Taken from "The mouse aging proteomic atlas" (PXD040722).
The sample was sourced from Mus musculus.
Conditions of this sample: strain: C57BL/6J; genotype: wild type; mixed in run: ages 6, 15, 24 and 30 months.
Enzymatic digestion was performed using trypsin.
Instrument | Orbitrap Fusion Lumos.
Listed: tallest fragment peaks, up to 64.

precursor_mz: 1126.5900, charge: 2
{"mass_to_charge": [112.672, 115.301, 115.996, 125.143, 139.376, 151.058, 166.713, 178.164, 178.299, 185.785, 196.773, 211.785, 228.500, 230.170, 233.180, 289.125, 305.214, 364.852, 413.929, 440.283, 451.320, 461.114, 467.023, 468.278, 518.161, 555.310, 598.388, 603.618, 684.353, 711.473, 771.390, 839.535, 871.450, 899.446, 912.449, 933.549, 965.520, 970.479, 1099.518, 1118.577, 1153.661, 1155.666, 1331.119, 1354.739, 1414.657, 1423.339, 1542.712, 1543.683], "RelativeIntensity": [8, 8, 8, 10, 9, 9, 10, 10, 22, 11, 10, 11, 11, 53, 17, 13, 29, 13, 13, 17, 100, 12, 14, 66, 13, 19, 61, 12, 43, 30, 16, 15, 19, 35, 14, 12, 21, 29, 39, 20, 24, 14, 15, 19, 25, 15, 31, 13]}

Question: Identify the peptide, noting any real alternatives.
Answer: [+304.2071]-YSESQAEGQEQLFK[+304.2071]
Conf.: near certain
Alternative assignments: none

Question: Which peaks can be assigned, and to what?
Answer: tag ion = 305.214; a1+ = 440.283; y1+ = 451.320; b1+ = 468.278; b2+ = 555.310; y2+ = 598.388; b3+ = 684.353; y3+ = 711.473; b4+ = 771.390; y4+ = 839.535; a5+ = 871.450; b5+ = 899.446; b6+ = 970.479; b7+ = 1099.518; y7+ = 1153.661

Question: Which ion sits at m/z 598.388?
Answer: Ion y2+ is the peak at m/z 598.388: the last 2 residues (FK), charge 1+.

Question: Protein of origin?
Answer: Vacuolar protein sorting 13D (Vps13d, B1ART2), residues 4245 to 4258.

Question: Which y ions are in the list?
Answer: y1, y2, y3, y4 and y7.